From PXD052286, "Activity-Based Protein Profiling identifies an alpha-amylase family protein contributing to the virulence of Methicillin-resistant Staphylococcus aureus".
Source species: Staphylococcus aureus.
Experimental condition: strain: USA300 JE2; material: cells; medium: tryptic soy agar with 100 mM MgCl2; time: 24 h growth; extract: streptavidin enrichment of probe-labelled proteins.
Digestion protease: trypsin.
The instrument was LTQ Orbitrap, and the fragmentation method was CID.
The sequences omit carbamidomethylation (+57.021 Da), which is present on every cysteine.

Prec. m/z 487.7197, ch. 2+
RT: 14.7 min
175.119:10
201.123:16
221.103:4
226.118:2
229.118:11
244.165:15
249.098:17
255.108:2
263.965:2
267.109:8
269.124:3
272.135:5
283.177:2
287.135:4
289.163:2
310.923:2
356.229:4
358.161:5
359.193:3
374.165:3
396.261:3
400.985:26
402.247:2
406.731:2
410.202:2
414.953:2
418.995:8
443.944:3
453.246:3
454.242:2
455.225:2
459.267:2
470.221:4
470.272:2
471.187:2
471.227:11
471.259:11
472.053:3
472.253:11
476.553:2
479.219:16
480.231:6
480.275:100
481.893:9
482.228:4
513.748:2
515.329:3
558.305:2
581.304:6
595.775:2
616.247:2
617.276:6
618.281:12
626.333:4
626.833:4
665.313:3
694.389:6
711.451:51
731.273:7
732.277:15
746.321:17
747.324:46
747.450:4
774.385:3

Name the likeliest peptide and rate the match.
DLEEEDPK [fairly high]

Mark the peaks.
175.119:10 unknown
201.123:16 a(2)+
221.103:4 unknown
226.118:2 unknown
229.118:11 b(2)+
244.165:15 y(2)+
249.098:17 unknown
255.108:2 unknown
263.965:2 unknown
267.109:8 unknown
269.124:3 unknown
272.135:5 unknown
283.177:2 unknown
287.135:4 unknown
289.163:2 unknown
310.923:2 unknown
356.229:4 unknown
358.161:5 b(3)+
359.193:3 y(3)+
374.165:3 unknown
396.261:3 unknown
400.985:26 unknown
402.247:2 unknown
406.731:2 unknown
410.202:2 unknown
414.953:2 unknown
418.995:8 unknown
443.944:3 unknown
453.246:3 unknown
454.242:2 unknown
455.225:2 unknown
459.267:2 unknown
470.221:4 y(4)-H2O+
470.272:2 unknown
471.187:2 unknown
471.227:11 unknown
471.259:11 unknown
472.053:3 unknown
472.253:11 unknown
476.553:2 unknown
479.219:16 unknown
480.231:6 unknown
480.275:100 unknown
481.893:9 unknown
482.228:4 unknown
513.748:2 unknown
515.329:3 unknown
558.305:2 unknown
581.304:6 unknown
595.775:2 unknown
616.247:2 b(5)+
617.276:6 y(5)+
618.281:12 unknown
626.333:4 unknown
626.833:4 unknown
665.313:3 unknown
694.389:6 unknown
711.451:51 unknown
731.273:7 b(6)+
732.277:15 unknown
746.321:17 y(6)+
747.324:46 unknown
747.450:4 unknown
774.385:3 unknown

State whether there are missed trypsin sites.
It has none.

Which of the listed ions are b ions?
b2, b3, b5 and b6.

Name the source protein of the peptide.
Succinate--CoA ligase [ADP-forming] subunit beta (sucC, P66871), residues 234 to 241.

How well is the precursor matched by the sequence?
+0.8 ppm, based on a calculated m/z of 487.7193.